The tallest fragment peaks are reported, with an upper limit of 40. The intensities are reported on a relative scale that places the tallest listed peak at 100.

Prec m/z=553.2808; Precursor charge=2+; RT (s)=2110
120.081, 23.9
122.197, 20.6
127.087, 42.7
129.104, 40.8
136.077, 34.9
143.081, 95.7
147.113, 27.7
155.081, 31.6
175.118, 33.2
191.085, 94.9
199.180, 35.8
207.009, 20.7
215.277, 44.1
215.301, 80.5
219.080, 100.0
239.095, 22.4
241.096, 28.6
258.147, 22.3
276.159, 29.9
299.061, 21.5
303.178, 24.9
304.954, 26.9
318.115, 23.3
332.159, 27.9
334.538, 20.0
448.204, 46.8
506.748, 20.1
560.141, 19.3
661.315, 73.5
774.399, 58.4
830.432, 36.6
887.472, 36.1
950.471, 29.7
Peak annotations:
| m/z | ion |
|---|---|
| 147.113 | y1 |
| 276.159 | y2 |
| 448.204 | y4 |
| 661.315 | y6 |
| 774.399 | y7 |
| 219.080 | b2 |
| 332.159 | b3 |
| 129.104 | y1-H2O |
| 258.147 | y2-H2O |
| 191.085 | a2 |
Suggested sequence: SMLINVGDEK 0.99
Modified residues: none
Calculated monoisotopic mass: 1104.5485 Da
Error: -1.3 ppm
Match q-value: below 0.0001
Source protein: Probable O-methyltransferase Rv1703c (Rv1703c, L0TAD5)
Neutral mass: 1104.547 Da
Residues the ladder does not order: S1-M2, N5-V6, G7-D8

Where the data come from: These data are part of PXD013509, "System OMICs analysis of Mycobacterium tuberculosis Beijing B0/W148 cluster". Sample from Mycobacterium tuberculosis. Recorded for this sample: material: cells; medium: Middlebrook 7H9 with OADC; extract: whole-cell lysate, in-gel trypsin digest. Peptides were produced with trypsin as the protease. The mass spectrometer used for acquisition was Q Exactive.